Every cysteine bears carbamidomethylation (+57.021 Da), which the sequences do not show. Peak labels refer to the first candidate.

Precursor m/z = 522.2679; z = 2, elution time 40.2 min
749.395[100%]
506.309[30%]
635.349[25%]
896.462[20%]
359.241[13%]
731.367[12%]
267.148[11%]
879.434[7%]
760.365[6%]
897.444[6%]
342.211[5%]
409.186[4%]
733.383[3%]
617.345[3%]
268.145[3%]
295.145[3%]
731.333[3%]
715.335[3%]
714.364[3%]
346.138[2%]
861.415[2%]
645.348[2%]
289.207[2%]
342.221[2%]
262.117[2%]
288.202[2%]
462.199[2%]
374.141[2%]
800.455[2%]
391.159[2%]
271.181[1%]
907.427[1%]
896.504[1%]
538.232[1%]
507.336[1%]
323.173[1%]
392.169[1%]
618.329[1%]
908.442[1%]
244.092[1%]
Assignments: y6 (749.395), y4 (506.309), y5 (635.349), y7 (896.462), y3 (359.241), a2 (267.148), y7-17 (879.434), y3-17 (342.211), b3 (409.186), y5-18 (617.345), b2 (295.145), int FN (262.117), y2 (288.202), int NEFA (462.199), int FNE (391.159), y2-17 (271.181), b4 (538.232), y5-17 (618.329), int NE (244.092)
Potential peptides:
  FFNEFAIR, 99%
Modified residues: none | Formula: C51H70N12O12 | Calculated mass: 1042.5236 Da | Precursor mass error: -2.3 ppm | Explained intensity: 80% | Backbone bonds with an ion: 6 of 7 | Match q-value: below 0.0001 | From protein: Probable glycine dehydrogenase (decarboxylating) subunit 1 (gcvPA, B8H4V4) | Protein positions: 379-386 | Neutral mass: 1042.521 Da | Order not shown by the fragments: I7-R8

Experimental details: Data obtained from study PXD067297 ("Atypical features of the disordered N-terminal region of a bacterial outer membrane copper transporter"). The sample was obtained from Caulobacter vibrioides NA1000. Sample conditions: strain: NA1000; medium: PYE. Proteins were cut into peptides with trypsin. Measurements were performed with timsTOF Pro as the instrument.